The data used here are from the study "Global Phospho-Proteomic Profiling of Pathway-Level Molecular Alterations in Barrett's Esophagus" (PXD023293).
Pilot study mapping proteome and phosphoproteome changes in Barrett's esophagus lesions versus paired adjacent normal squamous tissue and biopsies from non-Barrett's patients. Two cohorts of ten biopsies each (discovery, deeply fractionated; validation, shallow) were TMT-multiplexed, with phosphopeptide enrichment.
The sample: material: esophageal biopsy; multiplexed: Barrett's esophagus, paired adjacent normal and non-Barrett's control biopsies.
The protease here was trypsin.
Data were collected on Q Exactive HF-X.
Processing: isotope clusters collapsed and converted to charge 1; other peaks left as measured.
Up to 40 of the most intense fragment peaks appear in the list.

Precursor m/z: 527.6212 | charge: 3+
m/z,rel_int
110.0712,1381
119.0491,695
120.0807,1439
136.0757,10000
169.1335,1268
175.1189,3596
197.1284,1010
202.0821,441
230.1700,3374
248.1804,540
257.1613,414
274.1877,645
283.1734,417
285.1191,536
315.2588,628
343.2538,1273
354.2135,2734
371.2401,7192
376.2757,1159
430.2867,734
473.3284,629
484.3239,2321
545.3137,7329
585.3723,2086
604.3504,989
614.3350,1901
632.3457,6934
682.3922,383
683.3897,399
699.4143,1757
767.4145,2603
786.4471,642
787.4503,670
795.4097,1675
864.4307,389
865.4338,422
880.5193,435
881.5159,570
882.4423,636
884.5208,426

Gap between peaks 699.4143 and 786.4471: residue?
The gap comes to 87.0328. The residue that fits is serine (S), residue mass 87.0320.

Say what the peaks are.
| m/z | ion |
|---|---|
| 136.0757 | Imm-Y |
| 545.3137 | b3 |
| 371.2401 | y3 |
| 632.3457 | b4 |
| 175.1189 | y1 |
| 230.1700 | cleaved tag |
| 354.2135 | y3-NH3 |
| 767.4145 | a5 |
| 484.3239 | y4 |
| 585.3723 | y5 |
| 614.3350 | b4-H2O |
| 699.4143 | y6 |
| 795.4097 | b5 |
| 343.2538 | b1 |
| 169.1335 | int. PV-CO |
| 197.1284 | int. PV |
| 604.3504 | a4 |
| 430.2867 | b2 |
| 274.1877 | y2 |
| 786.4471 | y7 |
| 882.4423 | b6 |
| 315.2588 | a1 |
| 202.0821 | int. SN |
| 865.4338 | b6-H2O isotope |
| 257.1613 | y2-NH3 |
| 864.4307 | b6-H2O |
| 682.3922 | y6-NH3 |

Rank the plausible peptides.
(+229.16)-LSDSYSNTLPVR
ID confidence: very high, 99%